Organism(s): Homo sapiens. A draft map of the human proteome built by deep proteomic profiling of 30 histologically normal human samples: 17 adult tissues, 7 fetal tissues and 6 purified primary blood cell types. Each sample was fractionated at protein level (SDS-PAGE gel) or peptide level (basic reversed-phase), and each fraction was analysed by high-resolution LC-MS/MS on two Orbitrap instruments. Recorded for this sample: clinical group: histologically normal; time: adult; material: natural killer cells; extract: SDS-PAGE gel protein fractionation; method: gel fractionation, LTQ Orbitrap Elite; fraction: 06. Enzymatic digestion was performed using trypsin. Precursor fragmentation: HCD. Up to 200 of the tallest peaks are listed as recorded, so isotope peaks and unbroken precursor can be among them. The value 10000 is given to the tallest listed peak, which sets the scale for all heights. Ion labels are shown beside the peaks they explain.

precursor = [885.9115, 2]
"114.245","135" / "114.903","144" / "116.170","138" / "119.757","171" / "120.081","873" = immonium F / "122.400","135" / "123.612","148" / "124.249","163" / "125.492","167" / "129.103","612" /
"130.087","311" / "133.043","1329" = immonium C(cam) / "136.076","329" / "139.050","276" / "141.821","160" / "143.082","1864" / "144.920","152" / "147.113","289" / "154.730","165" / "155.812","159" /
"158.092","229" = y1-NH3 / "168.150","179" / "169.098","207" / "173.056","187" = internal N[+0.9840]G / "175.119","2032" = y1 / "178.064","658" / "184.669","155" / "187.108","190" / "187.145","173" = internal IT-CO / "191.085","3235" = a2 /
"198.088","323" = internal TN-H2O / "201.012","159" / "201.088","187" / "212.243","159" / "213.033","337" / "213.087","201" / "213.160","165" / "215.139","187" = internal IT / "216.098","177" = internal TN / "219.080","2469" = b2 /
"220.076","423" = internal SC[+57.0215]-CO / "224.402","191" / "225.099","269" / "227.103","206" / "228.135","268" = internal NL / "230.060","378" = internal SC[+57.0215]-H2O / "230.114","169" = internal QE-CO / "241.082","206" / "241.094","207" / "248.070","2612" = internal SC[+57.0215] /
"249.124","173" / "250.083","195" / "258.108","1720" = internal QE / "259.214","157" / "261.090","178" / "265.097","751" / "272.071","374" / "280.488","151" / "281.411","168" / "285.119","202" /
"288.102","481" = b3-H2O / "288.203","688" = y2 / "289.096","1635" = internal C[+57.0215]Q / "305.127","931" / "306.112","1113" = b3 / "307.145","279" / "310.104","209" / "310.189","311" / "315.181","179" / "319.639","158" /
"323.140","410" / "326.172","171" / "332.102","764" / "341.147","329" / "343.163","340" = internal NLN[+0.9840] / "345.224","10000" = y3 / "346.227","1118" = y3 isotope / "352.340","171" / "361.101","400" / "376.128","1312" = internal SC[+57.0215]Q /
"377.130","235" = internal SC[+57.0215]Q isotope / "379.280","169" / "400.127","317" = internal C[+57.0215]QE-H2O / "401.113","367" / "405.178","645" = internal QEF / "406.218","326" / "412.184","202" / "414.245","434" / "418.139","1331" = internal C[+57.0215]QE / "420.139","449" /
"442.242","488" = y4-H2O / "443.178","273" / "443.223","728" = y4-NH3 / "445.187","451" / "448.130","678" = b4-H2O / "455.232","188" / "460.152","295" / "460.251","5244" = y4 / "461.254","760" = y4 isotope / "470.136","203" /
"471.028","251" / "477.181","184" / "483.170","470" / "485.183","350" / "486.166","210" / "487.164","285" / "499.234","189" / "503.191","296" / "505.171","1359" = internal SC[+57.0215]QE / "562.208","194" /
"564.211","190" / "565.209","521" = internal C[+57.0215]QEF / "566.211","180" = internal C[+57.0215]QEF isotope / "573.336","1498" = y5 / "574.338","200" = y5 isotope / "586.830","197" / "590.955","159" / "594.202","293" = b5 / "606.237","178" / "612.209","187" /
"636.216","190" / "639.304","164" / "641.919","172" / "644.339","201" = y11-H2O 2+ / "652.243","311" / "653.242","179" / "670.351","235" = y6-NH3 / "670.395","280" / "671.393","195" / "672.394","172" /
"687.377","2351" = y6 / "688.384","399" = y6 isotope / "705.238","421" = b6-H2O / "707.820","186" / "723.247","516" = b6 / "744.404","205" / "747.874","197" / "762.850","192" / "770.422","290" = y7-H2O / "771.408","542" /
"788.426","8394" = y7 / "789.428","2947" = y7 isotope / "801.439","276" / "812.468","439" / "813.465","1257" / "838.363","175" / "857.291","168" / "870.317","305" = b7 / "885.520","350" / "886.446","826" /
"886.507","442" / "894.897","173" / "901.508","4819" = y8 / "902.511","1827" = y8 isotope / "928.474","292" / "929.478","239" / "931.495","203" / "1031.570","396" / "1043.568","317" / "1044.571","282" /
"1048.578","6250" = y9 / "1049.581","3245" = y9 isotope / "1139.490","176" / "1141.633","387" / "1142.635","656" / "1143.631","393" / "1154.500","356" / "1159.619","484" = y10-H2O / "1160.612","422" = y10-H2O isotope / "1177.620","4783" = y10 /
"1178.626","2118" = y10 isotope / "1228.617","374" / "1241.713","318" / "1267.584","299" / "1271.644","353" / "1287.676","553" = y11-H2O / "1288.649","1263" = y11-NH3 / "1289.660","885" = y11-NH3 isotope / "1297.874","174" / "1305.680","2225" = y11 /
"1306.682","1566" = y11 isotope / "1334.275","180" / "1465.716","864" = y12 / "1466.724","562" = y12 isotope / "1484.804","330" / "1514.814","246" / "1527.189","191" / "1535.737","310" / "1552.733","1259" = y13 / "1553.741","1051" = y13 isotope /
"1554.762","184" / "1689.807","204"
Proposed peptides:
#1 SMSC[+57.0215]QEFITNLN[+0.9840]GLR: 0.99
Modifications: carbamidomethylation on C4 and deamidation on N12
Molecular formula: C73H119N21O26S2
Calculated monoisotopic mass: 1769.8077 Da
Error: +0.4 ppm
Bonds covered: 13 of 14
Species: Homo sapiens
Measured neutral mass: 1769.808 Da
Order not shown by the fragments: S1-M2